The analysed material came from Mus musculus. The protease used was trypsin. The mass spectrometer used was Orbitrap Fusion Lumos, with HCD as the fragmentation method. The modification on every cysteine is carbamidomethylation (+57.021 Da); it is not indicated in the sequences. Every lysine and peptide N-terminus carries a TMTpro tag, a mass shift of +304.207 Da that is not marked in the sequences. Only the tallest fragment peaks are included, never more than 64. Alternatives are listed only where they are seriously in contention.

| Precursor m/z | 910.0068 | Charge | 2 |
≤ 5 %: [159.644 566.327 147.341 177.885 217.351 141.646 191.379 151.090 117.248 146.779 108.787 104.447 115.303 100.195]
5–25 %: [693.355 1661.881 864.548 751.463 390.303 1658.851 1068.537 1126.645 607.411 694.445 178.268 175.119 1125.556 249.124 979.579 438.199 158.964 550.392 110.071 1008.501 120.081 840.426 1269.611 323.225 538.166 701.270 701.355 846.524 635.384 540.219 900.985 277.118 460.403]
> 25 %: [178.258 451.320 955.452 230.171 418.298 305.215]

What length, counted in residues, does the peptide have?
11 residues long.

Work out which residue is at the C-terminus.
Lysine, symbol K.

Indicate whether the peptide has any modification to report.
Negative.

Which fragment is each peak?
451.320 y1 +K, 550.392 y2 +V, 607.411 y3 +G, 694.445 y4 +S, 751.463 y5 +G, 864.548 y6 +L, 979.579 y7 +D, 1126.645 y8 +F, 701.355 y10 2+ +CD, 418.298 b1 +I, 693.355 b3 +CD, 840.426 b4 +F, 955.452 b5 +D, 1068.537 b6 +L, 1125.556 b7 +G, 1269.611 b9 +SG, 390.303 a1, 120.081 immonium F, 305.215 whole tag

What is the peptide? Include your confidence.
ICDFDLGSGVK
Match confidence: very likely, 90%

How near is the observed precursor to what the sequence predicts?
With a calculated m/z of 909.9994, the error comes to +8.1 ppm.

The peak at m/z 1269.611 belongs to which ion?
The signal at m/z 1269.611 corresponds to b9, namely the first 9 residues (ICDFDLGSG), charge 1+.

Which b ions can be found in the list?
b1, b3, b4, b5, b6, b7 and b9.